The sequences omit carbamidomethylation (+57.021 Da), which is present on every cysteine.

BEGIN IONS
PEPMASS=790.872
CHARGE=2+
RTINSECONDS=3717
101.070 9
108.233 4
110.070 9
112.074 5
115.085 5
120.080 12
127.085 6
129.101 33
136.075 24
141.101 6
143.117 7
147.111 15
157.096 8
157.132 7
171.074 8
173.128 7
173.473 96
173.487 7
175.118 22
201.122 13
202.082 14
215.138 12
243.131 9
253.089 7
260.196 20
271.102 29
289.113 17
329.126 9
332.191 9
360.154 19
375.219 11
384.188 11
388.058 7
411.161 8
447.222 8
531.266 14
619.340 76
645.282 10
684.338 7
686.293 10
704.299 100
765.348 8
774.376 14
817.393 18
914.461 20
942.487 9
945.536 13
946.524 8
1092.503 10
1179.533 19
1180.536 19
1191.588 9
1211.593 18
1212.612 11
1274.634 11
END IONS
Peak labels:
  101.070 Imm-Q
  120.080 Imm-F
  129.101 y1-H2O+
  147.111 y1+
  202.082 b2+
  271.102 b3-H2O+
  289.113 b3+
  332.191 y3+
  384.188 b4-H2O+
  447.222 y4+
  686.293 y6-H2O+
  704.299 y6+
  817.393 y7+
  1092.503 y9+
  1179.533 y10+
  1180.536 y10+ M+1
  1274.634 y11-H2O+
ID: SNSLSFQIPCDGQK - confident, 99%
Share of listed intensity explained: 38%
Neutral mass: 1579.729 Da
Order taken from the database: S1-N2, F6-Q7, P9-C10, G12-Q13

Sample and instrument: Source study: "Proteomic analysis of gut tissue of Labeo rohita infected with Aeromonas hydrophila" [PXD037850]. Sample from Labeo rohita. Conditions of this sample: material: intestine tissue; treatment: vehicle (PBS injection); time: 48 hours post infection. Proteins were cut into peptides with trypsin. Spectra were acquired by HCD fragmentation; the instrument was Orbitrap Fusion.